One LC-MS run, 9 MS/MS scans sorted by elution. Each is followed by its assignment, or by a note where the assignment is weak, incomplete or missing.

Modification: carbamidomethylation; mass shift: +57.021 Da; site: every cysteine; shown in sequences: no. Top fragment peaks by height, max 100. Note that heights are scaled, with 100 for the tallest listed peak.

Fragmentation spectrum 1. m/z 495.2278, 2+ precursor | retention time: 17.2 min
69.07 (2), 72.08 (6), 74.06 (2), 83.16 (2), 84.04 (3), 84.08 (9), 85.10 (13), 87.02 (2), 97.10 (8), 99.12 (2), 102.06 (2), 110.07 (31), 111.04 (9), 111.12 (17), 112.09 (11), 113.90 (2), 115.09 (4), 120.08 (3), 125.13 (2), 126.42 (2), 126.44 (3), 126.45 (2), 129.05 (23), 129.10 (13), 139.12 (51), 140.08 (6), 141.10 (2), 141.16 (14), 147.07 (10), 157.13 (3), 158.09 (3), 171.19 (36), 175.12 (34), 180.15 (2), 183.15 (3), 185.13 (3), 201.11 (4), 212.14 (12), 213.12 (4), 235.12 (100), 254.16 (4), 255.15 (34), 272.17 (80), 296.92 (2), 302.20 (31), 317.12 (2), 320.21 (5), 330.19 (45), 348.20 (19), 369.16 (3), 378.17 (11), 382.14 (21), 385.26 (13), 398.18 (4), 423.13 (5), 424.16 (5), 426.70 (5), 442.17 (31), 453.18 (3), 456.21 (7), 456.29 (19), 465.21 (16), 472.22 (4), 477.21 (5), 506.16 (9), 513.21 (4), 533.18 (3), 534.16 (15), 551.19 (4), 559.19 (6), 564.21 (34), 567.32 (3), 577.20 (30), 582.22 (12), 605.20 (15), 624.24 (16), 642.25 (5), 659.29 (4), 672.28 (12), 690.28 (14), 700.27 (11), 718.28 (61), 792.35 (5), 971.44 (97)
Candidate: no peptide assigned

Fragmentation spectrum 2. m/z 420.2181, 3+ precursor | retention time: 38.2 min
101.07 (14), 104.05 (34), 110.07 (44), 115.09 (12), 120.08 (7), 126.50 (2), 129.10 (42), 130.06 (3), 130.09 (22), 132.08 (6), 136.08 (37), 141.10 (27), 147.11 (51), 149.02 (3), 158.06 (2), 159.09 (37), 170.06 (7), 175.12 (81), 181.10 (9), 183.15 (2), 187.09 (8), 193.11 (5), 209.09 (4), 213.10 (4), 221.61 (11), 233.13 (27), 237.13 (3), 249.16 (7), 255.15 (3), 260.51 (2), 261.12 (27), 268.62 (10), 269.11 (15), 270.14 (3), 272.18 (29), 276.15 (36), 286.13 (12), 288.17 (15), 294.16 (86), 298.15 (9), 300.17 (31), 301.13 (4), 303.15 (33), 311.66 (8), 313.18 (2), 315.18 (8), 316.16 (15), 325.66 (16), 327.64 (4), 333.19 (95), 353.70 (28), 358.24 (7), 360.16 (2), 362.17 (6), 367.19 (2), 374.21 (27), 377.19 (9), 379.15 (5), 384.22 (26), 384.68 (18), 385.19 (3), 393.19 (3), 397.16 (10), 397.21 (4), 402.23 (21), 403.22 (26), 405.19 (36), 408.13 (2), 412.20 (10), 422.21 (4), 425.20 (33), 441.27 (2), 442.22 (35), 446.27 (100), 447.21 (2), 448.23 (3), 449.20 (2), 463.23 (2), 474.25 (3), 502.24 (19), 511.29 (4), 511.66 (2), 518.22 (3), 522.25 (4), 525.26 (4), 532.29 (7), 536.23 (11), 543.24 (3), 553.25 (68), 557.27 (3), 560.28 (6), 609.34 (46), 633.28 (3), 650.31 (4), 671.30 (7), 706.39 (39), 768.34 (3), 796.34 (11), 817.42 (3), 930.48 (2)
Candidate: GVHMQPYLWK, secure, 99%
PTMs: none
Monoisotopic mass: 1257.6328 Da
Bond coverage: 7 of 9
Protein match: Small ribosomal subunit protein uS2 (RPS0, A0A8S8ZKC6)
Protein's organism: Sordaria macrospora
Cleavage: one end was not made by the enzyme
Order not shown by the fragments: G1-H3
Ion assignments:
104.05 imm. M
110.07 imm. H
129.10 a2
130.09 y1-NH3
136.08 imm. Y
147.11 y1
159.09 imm. W
213.10 b4 2+
233.13 internal PY-CO
237.13 internal VH
261.12 internal PY
268.62 b5-NH3 2+
269.11 internal HM
272.18 internal LW-CO
276.15 b3-H2O
294.16 b3
300.17 internal LW
315.18 y2-H2O
316.16 y2-NH3
325.66 b6 2+
333.19 y2
353.70 y5 2+
374.21 internal PYL
397.16 internal HMQ
425.20 b4
446.27 y3
463.23 internal YLW
525.26 a5
536.23 b5-NH3
553.25 b5
560.28 internal PYLW
609.34 y4
633.28 b6-NH3
650.31 b6
706.39 y5
796.34 b7-NH3
817.42 y6-NH3

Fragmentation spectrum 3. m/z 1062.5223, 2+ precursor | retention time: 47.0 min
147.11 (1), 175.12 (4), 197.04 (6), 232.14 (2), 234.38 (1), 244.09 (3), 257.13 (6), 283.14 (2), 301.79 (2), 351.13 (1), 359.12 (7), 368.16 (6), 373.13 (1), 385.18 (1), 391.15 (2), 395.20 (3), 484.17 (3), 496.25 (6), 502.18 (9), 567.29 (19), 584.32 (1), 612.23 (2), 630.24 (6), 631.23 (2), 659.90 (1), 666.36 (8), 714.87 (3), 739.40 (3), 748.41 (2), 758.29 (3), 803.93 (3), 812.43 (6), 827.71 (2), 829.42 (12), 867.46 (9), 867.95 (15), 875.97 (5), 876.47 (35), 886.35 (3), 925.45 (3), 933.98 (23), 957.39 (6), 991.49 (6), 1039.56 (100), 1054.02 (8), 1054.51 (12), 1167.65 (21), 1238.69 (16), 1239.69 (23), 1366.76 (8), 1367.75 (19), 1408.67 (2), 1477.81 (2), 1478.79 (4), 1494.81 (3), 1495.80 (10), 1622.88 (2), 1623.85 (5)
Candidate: [+43.0058]-TDNQQQQAKPIYVATYGR, probable, 90%
PTMs: carbamylation on the N-terminus
Monoisotopic mass: 2123.0396 Da
Bond coverage: 14 of 17
Protein match: Uncharacterized protein (SMACR_08229, A0A8S8ZHP3)
Protein's organism: Sordaria macrospora
Order not shown by the fragments: T1-N3, P10-I11
Ion assignments:
175.12 y1
232.14 y2
257.13 internal QQ
385.18 internal QQQ
395.20 y3
496.25 y4
502.18 b4
567.29 y5
612.23 b5-H2O
630.24 b5
666.36 y6
739.40 y13-NH3 2+
758.29 b6
829.42 y7
867.46 y15-NH3 2+
875.97 y15 2+
886.35 b7
957.39 b8
1039.56 y9
1054.02 p-NH3 2+
1167.65 y10
1238.69 y11
1239.69 y11 M+1
1366.76 y12
1494.81 y13
1622.88 y14

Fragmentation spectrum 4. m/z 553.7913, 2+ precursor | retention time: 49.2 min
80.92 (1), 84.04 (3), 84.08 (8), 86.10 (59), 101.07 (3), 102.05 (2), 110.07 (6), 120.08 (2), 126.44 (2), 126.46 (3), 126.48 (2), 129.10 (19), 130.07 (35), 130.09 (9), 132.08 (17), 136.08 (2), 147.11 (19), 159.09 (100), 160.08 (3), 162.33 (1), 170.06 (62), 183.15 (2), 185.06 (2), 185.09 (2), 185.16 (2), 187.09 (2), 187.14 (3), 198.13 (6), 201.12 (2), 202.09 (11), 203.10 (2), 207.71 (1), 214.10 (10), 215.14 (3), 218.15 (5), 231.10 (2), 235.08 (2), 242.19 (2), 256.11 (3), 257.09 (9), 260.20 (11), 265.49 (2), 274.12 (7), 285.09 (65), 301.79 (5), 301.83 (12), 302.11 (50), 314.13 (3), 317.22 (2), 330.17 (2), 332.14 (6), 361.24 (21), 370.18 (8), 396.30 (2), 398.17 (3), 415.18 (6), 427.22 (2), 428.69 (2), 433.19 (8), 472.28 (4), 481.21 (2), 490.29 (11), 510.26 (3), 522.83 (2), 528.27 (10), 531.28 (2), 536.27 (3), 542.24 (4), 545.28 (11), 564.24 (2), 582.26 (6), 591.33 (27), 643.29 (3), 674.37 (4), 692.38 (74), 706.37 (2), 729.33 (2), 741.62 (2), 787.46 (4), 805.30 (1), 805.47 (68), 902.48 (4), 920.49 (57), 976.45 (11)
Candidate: WDITTETLK, secure, 99%
PTMs: none
Monoisotopic mass: 1105.5655 Da
Bond coverage: 8 of 8
Protein match: Nitroreductase domain-containing protein (SMACR_02558, A0A8S8ZEZ1)
Protein's organism: Sordaria macrospora
Cleavage: one end was not made by the enzyme
Order not shown by the fragments: none
Ion assignments:
84.04 imm. E-H2O
84.08 imm. K-NH3
86.10 imm. L/I
102.05 imm. E
129.10 y1-H2O
130.09 y1-NH3
147.11 y1
159.09 imm. W
185.09 internal TT-H2O
187.14 internal IT-CO
203.10 internal TT
215.14 internal IT
231.10 internal TE
242.19 y2-H2O
260.20 y2
274.12 a2
302.11 b2
314.13 internal TTE-H2O
330.17 internal DIT
332.14 internal TTE
361.24 y3
433.19 internal TTET
472.28 y4-H2O
490.29 y4
545.28 p-NH3 2+
591.33 y5
674.37 y6-H2O
692.38 y6
787.46 y7-H2O
805.47 y7
902.48 y8-H2O
920.49 y8

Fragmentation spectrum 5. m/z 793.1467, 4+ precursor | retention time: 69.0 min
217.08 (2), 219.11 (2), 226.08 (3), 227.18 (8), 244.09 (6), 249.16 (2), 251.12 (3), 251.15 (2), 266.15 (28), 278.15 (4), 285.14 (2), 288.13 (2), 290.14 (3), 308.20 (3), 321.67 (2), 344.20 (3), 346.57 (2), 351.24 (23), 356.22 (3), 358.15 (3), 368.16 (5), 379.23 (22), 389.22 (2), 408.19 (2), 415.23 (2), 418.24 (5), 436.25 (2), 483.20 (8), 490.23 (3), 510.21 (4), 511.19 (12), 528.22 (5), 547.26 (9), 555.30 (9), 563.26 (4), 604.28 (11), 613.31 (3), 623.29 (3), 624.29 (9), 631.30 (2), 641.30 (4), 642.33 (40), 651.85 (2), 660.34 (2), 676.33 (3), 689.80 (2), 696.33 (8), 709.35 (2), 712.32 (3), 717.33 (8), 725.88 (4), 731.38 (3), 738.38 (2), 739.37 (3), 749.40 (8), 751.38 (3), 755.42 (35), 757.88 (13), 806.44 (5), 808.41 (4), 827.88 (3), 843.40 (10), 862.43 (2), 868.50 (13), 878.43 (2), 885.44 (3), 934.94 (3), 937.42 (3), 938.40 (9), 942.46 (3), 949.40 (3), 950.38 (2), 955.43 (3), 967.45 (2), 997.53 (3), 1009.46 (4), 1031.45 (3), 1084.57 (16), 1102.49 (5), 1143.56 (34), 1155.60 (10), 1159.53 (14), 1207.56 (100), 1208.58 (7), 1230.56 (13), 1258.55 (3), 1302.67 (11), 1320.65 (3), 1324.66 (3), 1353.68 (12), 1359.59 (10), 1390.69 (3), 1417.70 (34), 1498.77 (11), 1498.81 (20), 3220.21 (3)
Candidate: QDFHIAGES[-18.0106]YAGHYIPVFASEILSHKDR, uncertain, 55%; alternatively QDFHIAGE[-18.0106]SYAGHYIPVFASEILSHKDR, outside chance, 30%; alternatively none of these, outside chance, 15%
Same sequence; the site is what is uncertain.
Protein match: Carboxypeptidase (SMACR_01911, A0A8S8ZX07)
Protein's organism: Sordaria macrospora
Ion assignments under the best match:
226.08 b2-H2O
244.09 b2
278.15 y4 2+
290.14 y2
321.67 y5 2+
344.20 internal PVF
356.22 internal EIL
358.15 internal GHY
418.24 y3
510.21 b4-H2O
511.19 b4-NH3
528.22 b4
555.30 y4
613.31 a5
623.29 b17 3+
624.29 b5-NH3
641.30 b5
642.33 y5
651.85 y11 2+
689.80 b13-NH3 2+
738.38 y6-NH3
755.42 y6
806.44 y14 2+
827.88 b15-NH3 2+
843.40 b23 3+
868.50 y7
950.38 b9-NH3
967.45 b9
997.53 y8
1084.57 y9
1155.60 y10
1258.55 b12
1302.67 y11
1498.81 y13

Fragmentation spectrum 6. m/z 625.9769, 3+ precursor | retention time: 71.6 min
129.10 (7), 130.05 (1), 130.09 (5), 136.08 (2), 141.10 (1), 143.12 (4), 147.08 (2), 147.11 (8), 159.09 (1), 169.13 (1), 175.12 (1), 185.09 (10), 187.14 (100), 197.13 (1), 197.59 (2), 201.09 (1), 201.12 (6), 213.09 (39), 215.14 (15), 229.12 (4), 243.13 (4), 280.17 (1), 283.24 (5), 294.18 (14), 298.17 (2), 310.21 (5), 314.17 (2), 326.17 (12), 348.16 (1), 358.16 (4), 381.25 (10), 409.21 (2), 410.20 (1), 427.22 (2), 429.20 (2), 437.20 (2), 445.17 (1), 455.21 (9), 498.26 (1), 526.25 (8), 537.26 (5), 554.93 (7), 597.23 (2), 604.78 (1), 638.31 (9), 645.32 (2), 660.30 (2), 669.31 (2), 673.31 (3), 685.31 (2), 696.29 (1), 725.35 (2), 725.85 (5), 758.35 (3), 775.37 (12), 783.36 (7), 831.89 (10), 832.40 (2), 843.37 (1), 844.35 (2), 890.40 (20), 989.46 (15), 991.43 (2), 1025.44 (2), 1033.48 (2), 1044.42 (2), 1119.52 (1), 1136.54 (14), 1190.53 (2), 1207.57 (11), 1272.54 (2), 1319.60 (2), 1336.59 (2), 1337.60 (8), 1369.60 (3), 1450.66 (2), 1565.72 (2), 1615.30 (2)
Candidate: TIPDLEAFVDHTNEFK, secure, 99%
PTMs: none
Monoisotopic mass: 1874.9050 Da
Bond coverage: 12 of 15
Protein match: Amidohydrolase-related domain-containing protein (SMACR_09539, A0A8S9A0V4)
Protein's organism: Sordaria macrospora
Cleavage: one end was not made by the enzyme
Order not shown by the fragments: T1-I2, P3-D4, N13-E14
Ion assignments:
129.10 y1-H2O
130.09 y1-NH3
147.11 y1
185.09 internal PD-CO
187.14 a2
197.13 b2-H2O
201.09 internal EA
201.12 internal DL-CO
213.09 internal PD
215.14 b2
229.12 internal DL
243.13 internal LE
294.18 y2
314.17 internal LEA
326.17 internal IPD
348.16 internal EAF
358.16 internal DLE
409.21 b4-H2O
427.22 b4
455.21 internal PDLE
526.25 internal PDLEA
537.26 y4
638.31 y5
660.30 y11-NH3 2+
673.31 internal PDLEAF
725.35 y12 2+
758.35 y6-NH3
775.37 y6
783.36 b14-NH3 2+
890.40 y7
989.46 y8
1119.52 y9-NH3
1136.54 y9
1190.53 y10-NH3
1207.57 y10
1319.60 y11-NH3
1336.59 y11
1565.72 b14-NH3

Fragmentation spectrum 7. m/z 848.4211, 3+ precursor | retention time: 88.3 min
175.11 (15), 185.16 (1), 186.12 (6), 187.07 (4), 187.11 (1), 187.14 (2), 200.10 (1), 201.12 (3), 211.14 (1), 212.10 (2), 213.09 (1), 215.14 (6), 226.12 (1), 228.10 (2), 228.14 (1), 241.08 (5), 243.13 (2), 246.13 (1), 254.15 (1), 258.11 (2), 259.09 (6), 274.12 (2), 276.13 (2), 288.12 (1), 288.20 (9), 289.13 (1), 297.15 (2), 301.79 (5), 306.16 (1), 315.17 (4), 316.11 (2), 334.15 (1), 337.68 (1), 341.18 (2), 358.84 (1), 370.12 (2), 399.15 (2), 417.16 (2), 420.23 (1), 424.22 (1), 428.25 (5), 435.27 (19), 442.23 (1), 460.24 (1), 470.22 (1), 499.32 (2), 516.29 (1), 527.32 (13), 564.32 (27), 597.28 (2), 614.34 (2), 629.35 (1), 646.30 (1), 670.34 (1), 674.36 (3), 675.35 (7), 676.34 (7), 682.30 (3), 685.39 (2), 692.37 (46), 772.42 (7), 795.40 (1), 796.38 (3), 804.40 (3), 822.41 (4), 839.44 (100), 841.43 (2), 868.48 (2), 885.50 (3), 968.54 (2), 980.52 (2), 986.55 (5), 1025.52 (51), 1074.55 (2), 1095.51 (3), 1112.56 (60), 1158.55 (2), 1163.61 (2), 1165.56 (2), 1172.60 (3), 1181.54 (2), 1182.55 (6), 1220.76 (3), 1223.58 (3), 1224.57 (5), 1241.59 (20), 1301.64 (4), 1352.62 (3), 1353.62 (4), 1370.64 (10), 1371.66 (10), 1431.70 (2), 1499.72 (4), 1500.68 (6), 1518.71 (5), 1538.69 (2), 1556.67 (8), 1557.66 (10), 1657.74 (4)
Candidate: GKELVSASLTGEEESWFQEFLR as its M+1 isotope, secure, 99%
PTMs: none
Monoisotopic mass: 2541.2387 Da
Bond coverage: 18 of 21
Protein match: ELYS-like domain-containing protein (SMACR_05933, A0A8S8ZI43)
Protein's organism: Sordaria macrospora
Order not shown by the fragments: G1-K2, G11-E12, L21-R22
Ion assignments:
186.12 b2
187.07 internal GE
187.11 internal VS
187.14 internal LT-CO
201.12 internal SL
215.14 internal LT
241.08 internal EE-H2O
243.13 internal EL
258.11 internal QE
259.09 internal EE
274.12 internal SW
276.13 internal FQ
288.12 internal TGE
288.20 y2
297.15 b3-H2O
306.16 internal WF-CO
315.17 b3
316.11 internal GEE
334.15 internal WF
337.68 y5-H2O 2+
417.16 internal TGEE
420.23 y6 2+
428.25 b4
435.27 y3
499.32 a5
527.32 b5
564.32 y4
614.34 b6
674.36 y5-H2O
675.35 y5-NH3
685.39 b7
692.37 y5
772.42 b8
822.41 y6-NH3
839.44 y6
868.48 b9-NH3
885.50 b9
968.54 b10-H2O
986.55 b10
1025.52 y7
1095.51 y8-NH3
1112.56 y8
1172.60 b12
1223.58 y9-H2O
1224.57 y9-NH3
1241.59 y9
1301.64 b13
1352.62 y10-H2O
1353.62 y10-NH3
1370.64 y10
1499.72 b15-H2O
1500.68 b15-NH3
1538.69 y12-H2O
1657.74 y13

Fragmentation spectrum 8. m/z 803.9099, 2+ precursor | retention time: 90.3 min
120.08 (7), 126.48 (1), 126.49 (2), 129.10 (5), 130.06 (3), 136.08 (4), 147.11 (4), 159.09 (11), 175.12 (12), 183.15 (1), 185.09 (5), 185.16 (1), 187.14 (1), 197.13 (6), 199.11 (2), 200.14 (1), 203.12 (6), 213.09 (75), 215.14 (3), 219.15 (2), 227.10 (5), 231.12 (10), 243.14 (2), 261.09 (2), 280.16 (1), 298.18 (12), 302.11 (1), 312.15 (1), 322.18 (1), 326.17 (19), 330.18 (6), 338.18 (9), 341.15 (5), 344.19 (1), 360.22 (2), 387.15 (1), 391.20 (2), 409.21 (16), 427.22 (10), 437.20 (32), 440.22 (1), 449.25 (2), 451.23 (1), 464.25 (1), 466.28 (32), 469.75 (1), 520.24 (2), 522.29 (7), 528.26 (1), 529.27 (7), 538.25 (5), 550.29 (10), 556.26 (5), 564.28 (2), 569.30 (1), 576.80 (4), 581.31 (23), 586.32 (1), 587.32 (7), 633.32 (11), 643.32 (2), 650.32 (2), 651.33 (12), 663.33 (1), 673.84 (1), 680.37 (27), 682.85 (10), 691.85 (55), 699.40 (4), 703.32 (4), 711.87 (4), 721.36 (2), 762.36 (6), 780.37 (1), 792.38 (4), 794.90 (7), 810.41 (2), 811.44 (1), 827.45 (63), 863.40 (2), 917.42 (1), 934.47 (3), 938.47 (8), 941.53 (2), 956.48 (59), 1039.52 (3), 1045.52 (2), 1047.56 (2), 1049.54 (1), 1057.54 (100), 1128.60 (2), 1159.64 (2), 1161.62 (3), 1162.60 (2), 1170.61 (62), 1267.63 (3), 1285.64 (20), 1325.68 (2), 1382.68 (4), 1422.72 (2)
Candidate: [-18.0106]-ELPDLTEFVDKYR, favoured, 75%; alternatively none of these, outside chance, 25%
Ion assignments:
120.08 imm. F
136.08 imm. Y
175.12 y1
185.09 internal PD-CO
187.14 internal LT-CO
197.13 a2
213.09 internal PD
215.14 internal LT
322.18 b3
326.17 internal LPD
338.18 y2
409.21 a4
427.22 internal PDLT
437.20 b4
449.25 y3-NH3
466.28 y3
522.29 a5
529.27 y8 2+
550.29 b5
556.26 internal PDLTE
564.28 y4-NH3
576.80 y9-H2O 2+
581.31 y4
633.32 b6-H2O
643.32 y10 2+
651.33 b6
680.37 y5
682.85 y11-H2O 2+
691.85 y11 2+
762.36 b7-H2O
780.37 b7
794.90 p-H2O 2+
810.41 y6-NH3
827.45 y6
938.47 y7-H2O
956.48 y7
1039.52 y8-H2O
1057.54 y8
1170.61 y9
1267.63 y10-H2O
1285.64 y10
1382.68 y11

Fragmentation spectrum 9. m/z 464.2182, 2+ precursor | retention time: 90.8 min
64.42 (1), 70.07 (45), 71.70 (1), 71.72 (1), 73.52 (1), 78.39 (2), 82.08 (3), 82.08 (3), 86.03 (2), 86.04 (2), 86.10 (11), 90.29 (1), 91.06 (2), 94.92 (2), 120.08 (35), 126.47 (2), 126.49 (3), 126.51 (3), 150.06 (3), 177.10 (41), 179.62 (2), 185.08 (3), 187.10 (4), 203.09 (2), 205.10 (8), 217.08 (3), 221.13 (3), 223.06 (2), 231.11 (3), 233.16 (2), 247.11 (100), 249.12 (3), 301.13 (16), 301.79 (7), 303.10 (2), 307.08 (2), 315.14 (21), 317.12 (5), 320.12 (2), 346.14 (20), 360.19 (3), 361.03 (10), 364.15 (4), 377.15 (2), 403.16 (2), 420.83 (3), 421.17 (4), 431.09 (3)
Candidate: GFDTFLPM, secure, 98%
PTMs: none
Monoisotopic mass: 926.4208 Da
Bond coverage: 6 of 7
Protein match: Fumarylacetoacetase-like C-terminal domain-containing protein (SMACR_02997, A0A8S8ZZJ4)
Protein's organism: Sordaria macrospora
Cleavage: one end was not made by the enzyme
Order not shown by the fragments: G1-F2
Ion assignments:
70.07 imm. P
86.10 imm. L/I
120.08 imm. F
150.06 y1
177.10 a2
205.10 b2
217.08 internal DT
221.13 internal TF-CO
231.11 internal TF-H2O
247.11 y2
249.12 internal TF
320.12 b3
346.14 internal FDT-H2O
360.19 y3
364.15 internal FDT
403.16 b4-H2O
421.17 b4

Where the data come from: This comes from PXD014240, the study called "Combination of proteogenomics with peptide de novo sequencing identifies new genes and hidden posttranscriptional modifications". Organism of origin: Sordaria macrospora. Digest: trypsin.